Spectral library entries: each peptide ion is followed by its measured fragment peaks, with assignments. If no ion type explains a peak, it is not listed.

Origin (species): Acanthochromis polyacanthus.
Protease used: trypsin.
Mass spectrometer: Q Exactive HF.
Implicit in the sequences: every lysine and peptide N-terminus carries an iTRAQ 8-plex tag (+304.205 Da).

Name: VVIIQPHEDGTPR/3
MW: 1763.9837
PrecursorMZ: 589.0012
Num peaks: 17
101.071 420 imm Q
102.055 218 imm E
110.072 815 imm H
112.087 91 imm R-NH3
175.119 644 y1
255.144 140 y2-NH3
272.171 156 y2
305.210 586 whole tag
404.279 742 b1
430.241 482 y4
503.348 999 b2
545.268 184 y5
616.434 813 b3
674.307 303 y6
729.511 157 b4
811.371 166 y7
908.423 724 y8
Match confidence: almost certain